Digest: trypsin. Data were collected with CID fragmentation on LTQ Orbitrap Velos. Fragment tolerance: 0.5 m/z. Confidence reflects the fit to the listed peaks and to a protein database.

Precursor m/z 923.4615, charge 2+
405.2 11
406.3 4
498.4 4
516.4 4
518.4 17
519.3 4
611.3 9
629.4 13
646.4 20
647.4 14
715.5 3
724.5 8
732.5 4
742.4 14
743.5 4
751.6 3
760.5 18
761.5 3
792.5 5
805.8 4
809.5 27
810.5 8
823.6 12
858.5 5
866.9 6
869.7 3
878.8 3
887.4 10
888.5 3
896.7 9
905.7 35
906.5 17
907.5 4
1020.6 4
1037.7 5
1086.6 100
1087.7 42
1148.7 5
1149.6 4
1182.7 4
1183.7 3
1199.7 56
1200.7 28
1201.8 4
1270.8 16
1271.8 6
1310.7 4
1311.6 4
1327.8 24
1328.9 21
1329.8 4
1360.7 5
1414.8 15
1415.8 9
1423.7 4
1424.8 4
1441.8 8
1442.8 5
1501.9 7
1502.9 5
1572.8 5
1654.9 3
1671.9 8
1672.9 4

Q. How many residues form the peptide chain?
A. 17 amino acid residues.

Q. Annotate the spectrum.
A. 405.2 = y3, 406.3 = y3 13C, 518.4 = y4, 519.3 = b6, 629.4 = y5-NH3 or b8-H2O, 646.4 = y5, 732.5 = a9, 742.4 = b9-H2O, 743.5 = b9-H2O 13C, 751.6 = y13++, 760.5 = b9, 761.5 = b9 13C, 792.5 = y6-NH3, 809.5 = y6, 810.5 = y6 13C, 823.6 = y15++, 866.9 = y16++, 905.7 = y7-H2O or b10-H2O, 1020.6 = b11-NH3, 1037.7 = b11, 1086.6 = y8, 1087.7 = y8 13C, 1199.7 = y9, 1270.8 = y10, 1271.8 = y10 13C, 1327.8 = y11, 1328.9 = y11 13C, 1414.8 = y12, 1415.8 = y12 13C, 1423.7 = b14-H2O, 1424.8 = b14-NH3, 1441.8 = b14, 1442.8 = b14 13C, 1501.9 = y13, 1502.9 = y13 13C, 1572.8 = b15, 1654.9 = b16-NH3, 1671.9 = b16, 1672.9 = b16 13C

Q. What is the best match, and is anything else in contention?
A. ISGSSSGALYNYQLMVR, secure